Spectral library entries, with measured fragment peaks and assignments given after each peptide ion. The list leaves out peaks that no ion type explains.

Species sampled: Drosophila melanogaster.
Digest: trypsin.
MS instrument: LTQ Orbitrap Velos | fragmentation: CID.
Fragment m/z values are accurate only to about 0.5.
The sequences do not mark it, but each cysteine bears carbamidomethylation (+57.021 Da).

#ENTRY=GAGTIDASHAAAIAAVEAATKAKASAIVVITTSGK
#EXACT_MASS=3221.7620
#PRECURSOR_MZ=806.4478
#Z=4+
1207.5/16.5 [b14]
1171.8/10.0 [y25^2]
1146.7/8.0 [y12]
1136.4/20.6 [b13 or y24^2]
1075.6/13.6 [y11]
1044.2/41.9 [y22^2]
1023.4/16.5 [b12]
1013.4/7.7 [y32^3]
1008.9/33.0 [y21^2]
988.7/8.5 [y10]
979.9/57.6 [y31^3]
952.5/10.8 [b11]
942.2/100.0 [y30^3]
930.6/8.7 [b21-H2O^2]
923.8/42.3 [y19^2]
917.6/16.2 [y9]
859.3/23.9 [y18^2]
737.6/12.7 [y15^2]
706.6/12.9 [y7 13C]
705.5/31.9 [y7]
640.0/10.9 [b15^2]
606.4/18.9 [y6]
604.5/17.1 [b14^2]
569.0/11.5 [b13^2]
493.4/7.8 [y5]
$$$$
How sure: 0.99

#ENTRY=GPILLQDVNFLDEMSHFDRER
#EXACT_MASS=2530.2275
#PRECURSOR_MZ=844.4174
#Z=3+
1189.3/9.9 [y19^2]
1132.8/59.3 [y18^2]
1076.3/100.0 [y17^2]
1019.7/83.1 [y16^2]
1010.8/27.2 [y16-H2O^2 or y16-NH3^2]
955.7/53.3 [y15^2]
898.1/22.6 [y14^2]
791.7/4.6 [y12^2]
494.4/3.5 [b5]
$$$$
How sure: 0.99

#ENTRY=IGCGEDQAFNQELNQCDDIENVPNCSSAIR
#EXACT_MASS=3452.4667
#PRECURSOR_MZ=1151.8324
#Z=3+
1640.4/3.3 [b29^2]
1577.7/1.9 [b14 13C]
1576.6/2.2 [b14]
1349.4/3.0 [b12]
1348.0/2.1 [y23^2]
1275.8/100.0 [b22^2]
1247.7/2.8 [y11 13C]
1246.5/5.5 [y11]
1238.8/3.8 [y21^2]
1220.6/3.6 [b11]
1104.4/2.6 [b19^2]
1004.5/1.9 [y9 13C]
1003.5/5.7 [y9]
978.4/3.0 [b9]
905.5/16.0 [y8 13C]
904.5/53.7 [y8]
$$$$
How sure: 0.99